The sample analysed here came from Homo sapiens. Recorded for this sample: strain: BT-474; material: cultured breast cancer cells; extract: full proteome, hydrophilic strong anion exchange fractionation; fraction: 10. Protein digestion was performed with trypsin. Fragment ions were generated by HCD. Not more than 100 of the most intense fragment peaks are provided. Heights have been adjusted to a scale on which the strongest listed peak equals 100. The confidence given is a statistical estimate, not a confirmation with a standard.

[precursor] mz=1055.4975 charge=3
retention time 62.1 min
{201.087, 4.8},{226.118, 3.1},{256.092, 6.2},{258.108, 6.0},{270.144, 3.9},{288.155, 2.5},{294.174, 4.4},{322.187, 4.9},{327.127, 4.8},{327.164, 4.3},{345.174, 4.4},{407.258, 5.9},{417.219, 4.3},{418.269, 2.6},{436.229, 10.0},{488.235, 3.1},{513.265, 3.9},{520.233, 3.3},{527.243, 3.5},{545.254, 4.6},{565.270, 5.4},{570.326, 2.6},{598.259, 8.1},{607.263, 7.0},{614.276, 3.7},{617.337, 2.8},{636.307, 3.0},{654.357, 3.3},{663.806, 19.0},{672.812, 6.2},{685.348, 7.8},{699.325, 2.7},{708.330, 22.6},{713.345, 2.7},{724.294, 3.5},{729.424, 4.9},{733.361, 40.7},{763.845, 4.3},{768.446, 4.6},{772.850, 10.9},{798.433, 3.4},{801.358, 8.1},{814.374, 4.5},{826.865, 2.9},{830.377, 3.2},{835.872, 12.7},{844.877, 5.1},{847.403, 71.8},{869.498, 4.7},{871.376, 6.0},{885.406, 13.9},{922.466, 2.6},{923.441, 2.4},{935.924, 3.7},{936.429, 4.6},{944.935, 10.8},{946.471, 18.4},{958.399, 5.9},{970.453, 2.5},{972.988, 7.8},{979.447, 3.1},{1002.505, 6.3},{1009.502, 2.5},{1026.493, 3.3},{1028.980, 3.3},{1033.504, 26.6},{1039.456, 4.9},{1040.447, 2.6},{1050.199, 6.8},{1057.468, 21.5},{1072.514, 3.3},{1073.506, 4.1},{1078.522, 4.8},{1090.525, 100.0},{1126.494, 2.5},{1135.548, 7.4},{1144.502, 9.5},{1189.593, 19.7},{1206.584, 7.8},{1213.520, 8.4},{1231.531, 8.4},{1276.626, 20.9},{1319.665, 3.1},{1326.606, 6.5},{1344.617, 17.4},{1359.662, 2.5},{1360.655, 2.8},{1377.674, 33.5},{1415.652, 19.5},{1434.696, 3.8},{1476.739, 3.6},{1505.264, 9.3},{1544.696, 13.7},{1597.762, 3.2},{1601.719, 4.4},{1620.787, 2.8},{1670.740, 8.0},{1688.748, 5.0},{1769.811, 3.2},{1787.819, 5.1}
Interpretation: (+43.01)-TEQGGAHFSVSSLAEGSVTSVGSVNPAENFR 0.99
Modifications: carbamylation on the N-terminus
Calculated mass: 3163.4806 Da
Precursor error: -3.2 ppm
Intensity explained: 79%
Taxon: Homo sapiens
Precursor neutral mass: 3163.471 Da
Order not fixed by the main ion series: T1-H7, F8-S9, F30-R31
Interpreted peaks: 201.087 (internal-AE); 256.092 (b2-H2O); 258.108 (internal-EQ); 270.144 (internal-SSL-H2O); 288.155 (internal-SSL); 322.187 (y2); 345.174 (internal-GSVT); 436.229 (y3); 520.233 (b10-H2O++); 565.270 (y4); 607.263 (b12-H2O++); 636.307 (y5); 663.806 (b13-H2O++); 672.812 (b13++); 699.325 (b14-H2O++); 708.330 (b14++); 724.294 (b7); 733.361 (y6); 763.845 (b15-H2O++); 772.850 (b15++); 801.358 (b16++); 830.377 (y7-NH3); 835.872 (b17-H2O++); 844.877 (b17++); 847.403 (y7); 885.406 (b18-H2O++); 935.924 (b19-H2O++); 936.429 (b19-NH3++); 944.935 (b19++); 946.471 (y8); 958.399 (b9); 979.447 (b20-H2O++); 1028.980 (b21-H2O++); 1033.504 (y9); 1039.456 (b10-H2O); 1040.447 (b10-NH3); 1057.468 (b10); 1072.514 (y10-H2O); 1073.506 (y10-NH3); 1090.525 (y10); 1126.494 (b11-H2O); 1144.502 (b11); 1189.593 (y11); 1213.520 (b12-H2O); 1231.531 (b12); 1276.626 (y12); 1326.606 (b13-H2O); 1344.617 (b13); 1359.662 (y13-H2O); 1360.655 (y13-NH3); 1377.674 (y13); 1415.652 (b14); 1476.739 (y14); 1544.696 (b15); 1601.719 (b16); 1620.787 (y16); 1670.740 (b17-H2O); 1688.748 (b17); 1769.811 (b18-H2O); 1787.819 (b18)